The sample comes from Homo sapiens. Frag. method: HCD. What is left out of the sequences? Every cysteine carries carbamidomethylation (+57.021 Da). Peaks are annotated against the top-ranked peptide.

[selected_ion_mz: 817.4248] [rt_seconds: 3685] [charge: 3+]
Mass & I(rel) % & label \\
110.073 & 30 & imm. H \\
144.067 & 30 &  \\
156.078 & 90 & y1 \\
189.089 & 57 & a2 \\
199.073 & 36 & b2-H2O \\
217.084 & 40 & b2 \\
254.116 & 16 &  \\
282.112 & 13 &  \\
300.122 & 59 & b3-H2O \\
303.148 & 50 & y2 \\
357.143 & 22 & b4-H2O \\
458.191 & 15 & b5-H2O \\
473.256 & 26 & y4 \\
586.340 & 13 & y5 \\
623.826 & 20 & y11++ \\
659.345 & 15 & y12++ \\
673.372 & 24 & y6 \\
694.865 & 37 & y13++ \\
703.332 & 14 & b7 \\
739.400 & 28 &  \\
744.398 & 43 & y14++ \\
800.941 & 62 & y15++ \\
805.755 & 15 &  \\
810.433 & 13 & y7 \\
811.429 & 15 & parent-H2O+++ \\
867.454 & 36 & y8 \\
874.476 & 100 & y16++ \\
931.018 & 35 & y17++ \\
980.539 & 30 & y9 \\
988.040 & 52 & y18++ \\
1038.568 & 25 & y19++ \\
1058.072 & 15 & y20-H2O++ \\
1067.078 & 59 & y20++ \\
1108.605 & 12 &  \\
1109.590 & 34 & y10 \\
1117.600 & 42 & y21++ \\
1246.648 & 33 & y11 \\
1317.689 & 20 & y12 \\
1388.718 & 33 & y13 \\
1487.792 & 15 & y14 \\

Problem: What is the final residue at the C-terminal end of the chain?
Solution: Histidine [H].

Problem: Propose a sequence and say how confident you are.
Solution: DTTGTNLFLVAAHEIGHSLGLFH
Conf.: very high

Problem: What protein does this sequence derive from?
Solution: Stromelysin-1 (MMP3, P08254), residues 206 to 228.